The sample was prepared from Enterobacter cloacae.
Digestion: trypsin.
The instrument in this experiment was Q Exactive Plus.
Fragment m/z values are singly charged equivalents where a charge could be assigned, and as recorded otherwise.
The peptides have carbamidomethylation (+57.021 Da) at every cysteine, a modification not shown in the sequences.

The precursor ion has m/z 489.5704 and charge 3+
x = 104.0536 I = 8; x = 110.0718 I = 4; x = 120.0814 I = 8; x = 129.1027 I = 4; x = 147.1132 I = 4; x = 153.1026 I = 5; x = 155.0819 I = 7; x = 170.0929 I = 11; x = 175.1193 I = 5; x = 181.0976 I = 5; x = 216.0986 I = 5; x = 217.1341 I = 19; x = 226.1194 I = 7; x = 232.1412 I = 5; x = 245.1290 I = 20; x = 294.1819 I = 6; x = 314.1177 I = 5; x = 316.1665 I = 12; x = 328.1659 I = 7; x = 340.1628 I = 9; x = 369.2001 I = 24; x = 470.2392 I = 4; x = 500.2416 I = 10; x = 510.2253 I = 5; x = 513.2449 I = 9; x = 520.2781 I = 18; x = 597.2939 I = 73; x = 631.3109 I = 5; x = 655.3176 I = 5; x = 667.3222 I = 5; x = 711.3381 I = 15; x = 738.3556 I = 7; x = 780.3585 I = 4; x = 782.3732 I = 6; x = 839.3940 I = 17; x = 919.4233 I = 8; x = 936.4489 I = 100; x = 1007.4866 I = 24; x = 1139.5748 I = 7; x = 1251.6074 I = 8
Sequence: GGTPFAPGANPMHGR
How sure: 99%
Modifications: none; Monoisotopic mass: 1465.6885 Da; Precursor mass error: +0.6 ppm; Backbone bonds with an ion: 11 of 14
Peaks accounted for:
- immonium M, 104.05
- immonium H, 110.07
- immonium F, 120.08
- int(PG), 155.08
- y(1), 175.12
- b(3), 216.10
- int(PF-CO), 217.13
- int(APG), 226.12
- y(2), 232.14
- int(PF), 245.13
- int(PFA), 316.17
- int(PGAN), 340.16
- y(3), 369.20
- int(PFAPG), 470.24
- y(4), 500.24
- b(6)-H2O, 513.24
- y(5), 597.29
- b(8)-H2O, 667.32
- y(6), 711.34
- b(9)-H2O, 738.36
- y(7), 782.37
- y(8), 839.39
- y(9)-NH3, 919.42
- y(9), 936.45
- y(10), 1007.49
- y(12), 1251.61